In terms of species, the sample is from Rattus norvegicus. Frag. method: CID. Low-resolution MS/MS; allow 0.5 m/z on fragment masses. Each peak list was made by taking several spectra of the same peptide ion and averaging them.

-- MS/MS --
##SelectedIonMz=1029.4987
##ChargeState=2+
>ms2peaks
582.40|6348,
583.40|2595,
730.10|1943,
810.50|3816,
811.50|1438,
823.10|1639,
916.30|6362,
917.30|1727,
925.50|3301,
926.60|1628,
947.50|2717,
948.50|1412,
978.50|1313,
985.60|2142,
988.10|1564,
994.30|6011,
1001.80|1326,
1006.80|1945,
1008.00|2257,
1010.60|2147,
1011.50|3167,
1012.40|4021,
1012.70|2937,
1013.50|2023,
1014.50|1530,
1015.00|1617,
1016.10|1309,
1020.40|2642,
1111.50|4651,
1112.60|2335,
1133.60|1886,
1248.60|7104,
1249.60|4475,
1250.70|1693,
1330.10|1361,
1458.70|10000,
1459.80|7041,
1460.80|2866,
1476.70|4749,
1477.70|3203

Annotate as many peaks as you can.
y4 at 582.40 | y4 isotope at 583.40 | y11 2+ or b12-H2O 2+ at 730.10 | y6 or b7 at 810.50 | y13 2+ at 823.10 | y14 2+ at 916.30 | y7 at 925.50 | y7 isotope at 926.60 | b8 at 947.50 | b8 isotope at 948.50 | prec-H2O 2+ at 1020.40 | y8 at 1111.50 | y8 isotope at 1112.60 | b9 at 1133.60 | y9 at 1248.60 | y9 isotope at 1249.60 | y11 at 1458.70 | y11 isotope at 1459.80 | b12 at 1476.70 | b12 isotope at 1477.70

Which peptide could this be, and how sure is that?
LNWGEPIHWDLDMYIR [99%]

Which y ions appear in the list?
y4, y7, y8, y9, y11, y13 and y14.